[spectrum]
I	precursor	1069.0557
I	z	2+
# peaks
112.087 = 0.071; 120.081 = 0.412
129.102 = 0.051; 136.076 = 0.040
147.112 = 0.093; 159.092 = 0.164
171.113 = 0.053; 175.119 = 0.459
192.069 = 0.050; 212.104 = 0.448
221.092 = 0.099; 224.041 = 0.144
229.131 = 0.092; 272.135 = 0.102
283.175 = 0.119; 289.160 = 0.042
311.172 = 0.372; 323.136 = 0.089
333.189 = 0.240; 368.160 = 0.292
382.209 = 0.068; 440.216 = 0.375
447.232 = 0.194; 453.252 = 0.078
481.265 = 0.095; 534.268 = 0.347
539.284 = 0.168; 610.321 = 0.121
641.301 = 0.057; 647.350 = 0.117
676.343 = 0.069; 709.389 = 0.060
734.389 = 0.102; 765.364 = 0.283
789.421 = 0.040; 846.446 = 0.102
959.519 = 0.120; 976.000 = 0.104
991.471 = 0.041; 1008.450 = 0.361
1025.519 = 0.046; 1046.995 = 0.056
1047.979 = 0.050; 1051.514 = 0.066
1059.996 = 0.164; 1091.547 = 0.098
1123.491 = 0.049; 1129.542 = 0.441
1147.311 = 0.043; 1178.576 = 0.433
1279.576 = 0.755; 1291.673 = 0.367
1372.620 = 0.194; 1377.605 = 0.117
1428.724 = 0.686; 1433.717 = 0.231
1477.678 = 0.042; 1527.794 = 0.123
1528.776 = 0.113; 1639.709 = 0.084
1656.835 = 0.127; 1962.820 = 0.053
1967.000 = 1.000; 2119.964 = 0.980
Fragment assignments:
- y1 +K, 147.11
- y2 +W, 333.19
- y3 +N, 447.23
- y4 +S, 534.27
- y5 +L, 647.35
- y6 +S, 734.39
- y9 +TQQ, 1091.55
- y10 +S, 1178.58
- y11 +L, 1291.67
- y12 +H, 1428.72
- y13 +V, 1527.79
- y14 +E, 1656.84
- y17 +PNV, 1967.00
- b2 +VA, 171.11
- b4 +PN, 382.21
- b6 +VE, 610.32
- b7 +V, 709.39
- b8 +H, 846.45
- b9 +L, 959.52
- y1-H2O, 129.10
- int PNV, 311.17
- int PNVE, 440.22
- int PNVEV, 539.28
- int PNVEVH, 676.34
- immonium W, 159.09
Candidate: VAPNVEVHLSTQQSLSNWK (0.99)
Modified residues: none | Chemical formula: C94H149N27O30 | Theoretical neutral mass: 2136.0964 Da | Precursor error: +0.2 ppm | Explained intensity: 45% | Backbone bonds with an ion: 14 of 18 | From protein: tRNA hydroxylation protein P1 (trhP1, O32034) | Position in protein: 125-143 | Species: Bacillus subtilis | Observed mass: 2136.097 Da

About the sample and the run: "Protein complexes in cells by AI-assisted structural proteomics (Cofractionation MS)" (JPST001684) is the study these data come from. Biological source: Bacillus subtilis subsp. subtilis str. 168. Sample details: strain: 168. The protease here was trypsin. Instrument for these spectra: Q Exactive.